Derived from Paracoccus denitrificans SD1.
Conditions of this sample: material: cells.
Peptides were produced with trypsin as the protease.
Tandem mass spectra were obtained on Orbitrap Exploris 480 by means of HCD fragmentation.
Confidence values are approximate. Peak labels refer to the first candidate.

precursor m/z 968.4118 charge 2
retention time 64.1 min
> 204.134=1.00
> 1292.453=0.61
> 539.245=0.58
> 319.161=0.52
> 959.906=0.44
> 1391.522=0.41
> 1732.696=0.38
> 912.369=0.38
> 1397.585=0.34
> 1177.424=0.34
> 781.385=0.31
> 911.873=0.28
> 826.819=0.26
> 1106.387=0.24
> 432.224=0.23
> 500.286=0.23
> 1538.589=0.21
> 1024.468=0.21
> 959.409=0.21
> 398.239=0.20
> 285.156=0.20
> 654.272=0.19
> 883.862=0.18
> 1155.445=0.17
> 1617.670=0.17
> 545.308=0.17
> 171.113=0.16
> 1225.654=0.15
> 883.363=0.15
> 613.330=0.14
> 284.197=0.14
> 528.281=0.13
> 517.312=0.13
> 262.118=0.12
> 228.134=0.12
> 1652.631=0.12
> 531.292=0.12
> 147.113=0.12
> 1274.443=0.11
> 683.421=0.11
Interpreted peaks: 147.11 (y1), 204.13 (y2), 319.16 (y3), 539.25 (y5), 654.27 (y6), 1155.45 (y11), 1292.45 (y12), 1391.52 (y13), 1538.59 (y14), 1652.63 (y15), 826.82 (y15++), 883.36 (y16++), 911.87 (y17++), 171.11 (b2), 284.20 (b3), 398.24 (b4), 545.31 (b5), 781.39 (b7), 1024.47 (b10), 1397.59 (b13), 1617.67 (b15), 1732.70 (b16), 1274.44 (y12-H2O), 528.28 (b5-NH3), 517.31 (a5), 959.41 (precursor-H2O++), 959.91 (precursor-NH3++), 228.13 (internal-LN), 262.12 (internal-NF), 285.16 (internal-GLN), 432.22 (internal-GLNF), 883.86 (y16++ isotope), 912.37 (y17++ isotope)
Proposed sequence: IGLNFVDAGDEEDGYDGK, carrying a sodium ion in place of a proton (+21.982 Da) at an undetermined site
Est. probability: 0.90
Protein match: Outer membrane porin (Pden_2763, A1B5Q3); Protein positions: 286-303